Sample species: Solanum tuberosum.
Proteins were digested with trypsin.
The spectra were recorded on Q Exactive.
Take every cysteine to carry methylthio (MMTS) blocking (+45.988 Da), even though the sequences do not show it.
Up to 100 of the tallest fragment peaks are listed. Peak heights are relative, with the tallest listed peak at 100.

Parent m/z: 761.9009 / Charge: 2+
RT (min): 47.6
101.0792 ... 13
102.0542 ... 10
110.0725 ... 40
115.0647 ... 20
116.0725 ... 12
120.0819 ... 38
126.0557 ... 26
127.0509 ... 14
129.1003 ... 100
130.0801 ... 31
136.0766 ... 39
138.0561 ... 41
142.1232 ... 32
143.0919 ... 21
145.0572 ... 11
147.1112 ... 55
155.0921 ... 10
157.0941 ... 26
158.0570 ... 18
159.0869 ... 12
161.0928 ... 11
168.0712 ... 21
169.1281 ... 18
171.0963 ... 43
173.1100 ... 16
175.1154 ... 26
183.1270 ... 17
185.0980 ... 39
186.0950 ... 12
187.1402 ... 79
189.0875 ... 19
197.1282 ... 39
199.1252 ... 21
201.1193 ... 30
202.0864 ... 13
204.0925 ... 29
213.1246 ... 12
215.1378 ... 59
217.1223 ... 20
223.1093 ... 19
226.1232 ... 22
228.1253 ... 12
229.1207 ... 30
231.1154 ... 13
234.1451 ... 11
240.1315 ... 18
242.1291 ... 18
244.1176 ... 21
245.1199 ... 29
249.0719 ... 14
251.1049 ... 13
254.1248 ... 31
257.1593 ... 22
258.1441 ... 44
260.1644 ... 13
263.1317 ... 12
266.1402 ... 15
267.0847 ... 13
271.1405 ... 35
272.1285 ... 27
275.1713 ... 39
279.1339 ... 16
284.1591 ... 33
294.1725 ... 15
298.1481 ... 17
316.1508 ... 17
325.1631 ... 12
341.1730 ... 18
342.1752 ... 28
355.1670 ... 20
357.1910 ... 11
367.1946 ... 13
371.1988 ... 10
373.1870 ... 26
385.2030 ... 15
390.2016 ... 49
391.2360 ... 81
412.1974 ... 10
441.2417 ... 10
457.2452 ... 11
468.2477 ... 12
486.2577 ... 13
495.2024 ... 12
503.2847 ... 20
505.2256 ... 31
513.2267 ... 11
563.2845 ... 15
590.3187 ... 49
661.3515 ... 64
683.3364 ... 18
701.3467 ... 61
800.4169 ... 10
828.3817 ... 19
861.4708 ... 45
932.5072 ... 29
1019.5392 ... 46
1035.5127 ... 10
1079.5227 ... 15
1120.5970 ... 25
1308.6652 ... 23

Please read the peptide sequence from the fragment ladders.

For precursor m/z 761.9009 and charge 2+: neutral mass 1521.787 Da.

y ladder as read from the C-terminus, with water plus a proton (19.018) as the base:
y1 147.1112: +128.0934 = K
y2 275.1713: +128.0601 = Q
y3 390.2016: +115.0303 = D
y4 503.2847: +113.0831 = L/I
y5 590.3187: +87.0340 = S
y6 661.3515: +71.0328 = A
y8 861.4708: +200.1193 = maybe L/I + S, or T + V; order not shown
y9 932.5072: +71.0364 = A
y10 1019.5392: +87.0320 = S
y11 1120.5970: +101.0578 = T
y13 1308.6652: +188.0682 = maybe G + M, or S + T; order not shown
What remains between the final y ion and the whole peptide (MH+)? 214.13 = maybe L/I + T; order not shown

These steps get as far as [214.13 Da][188.0682 Da]TSA[200.1193 Da]ASLDQK, leaving the gaps open. I and L are not distinguished.

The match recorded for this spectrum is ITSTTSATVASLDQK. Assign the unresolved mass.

Gap 214.13 -> IT (214.132)
Gap 188.0682 -> ST (188.080)
Gap 200.1193 -> TV (200.116)
The whole peptide comes to 1521.789 Da, against 1521.787 measured.

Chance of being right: 0.99
What each peak is:
  147.1112 y1
  197.1282 b2-H2O
  215.1378 b2
  257.1593 y2-H2O
  258.1441 y2-NH3
  275.1713 y2
  284.1591 b3-H2O
  316.1508 internal SLD
  385.2030 b4-H2O
  390.2016 y3
  486.2577 b5-H2O
  503.2847 y4
  590.3187 y5
  661.3515 y6
  861.4708 y8
  932.5072 y9
  1019.5392 y10
  1120.5970 y11
  1308.6652 y13